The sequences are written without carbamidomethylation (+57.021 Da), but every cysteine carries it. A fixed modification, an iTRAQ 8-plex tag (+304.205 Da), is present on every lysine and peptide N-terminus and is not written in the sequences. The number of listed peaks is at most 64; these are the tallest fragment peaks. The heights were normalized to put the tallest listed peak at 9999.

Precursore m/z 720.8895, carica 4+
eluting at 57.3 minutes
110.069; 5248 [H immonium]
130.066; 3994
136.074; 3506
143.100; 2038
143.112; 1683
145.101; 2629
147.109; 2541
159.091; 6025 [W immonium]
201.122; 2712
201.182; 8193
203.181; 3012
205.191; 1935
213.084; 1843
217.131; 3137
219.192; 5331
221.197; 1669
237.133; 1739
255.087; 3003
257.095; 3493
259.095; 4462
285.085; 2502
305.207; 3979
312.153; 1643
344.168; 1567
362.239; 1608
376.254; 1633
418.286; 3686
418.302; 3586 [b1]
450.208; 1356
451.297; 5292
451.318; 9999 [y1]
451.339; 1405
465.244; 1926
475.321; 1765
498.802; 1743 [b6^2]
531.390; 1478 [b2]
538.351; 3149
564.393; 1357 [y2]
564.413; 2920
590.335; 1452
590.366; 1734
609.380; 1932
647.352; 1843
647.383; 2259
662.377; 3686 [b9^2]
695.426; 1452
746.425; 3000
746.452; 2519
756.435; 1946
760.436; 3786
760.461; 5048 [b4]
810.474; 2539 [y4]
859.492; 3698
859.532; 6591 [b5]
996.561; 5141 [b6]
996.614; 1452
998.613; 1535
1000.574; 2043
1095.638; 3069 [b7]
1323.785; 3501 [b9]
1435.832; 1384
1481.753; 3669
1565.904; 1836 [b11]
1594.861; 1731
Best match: LLNDVHVLDLESMTWDMIK [99%]
Molecular formula: C115[13C]14H210N30[15N]2O37S2
Calculated monoisotopic mass: 2879.5386 Da
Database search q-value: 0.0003
Residues the ladder does not order: N3-D4, L8-D9, L10-E11, S12-W15, D16-M17

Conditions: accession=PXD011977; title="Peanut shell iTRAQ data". The sample was sourced from Arachis hypogaea. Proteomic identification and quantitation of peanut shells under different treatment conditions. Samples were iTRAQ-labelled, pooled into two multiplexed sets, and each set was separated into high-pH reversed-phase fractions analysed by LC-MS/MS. The sample: run type: fraction series; material: shell; extract: high-pH reversed-phase peptide fraction; itraq channels: mixed treatment conditions. Digestion protease: trypsin. The mass spectrometer used for acquisition was TripleTOF 5600.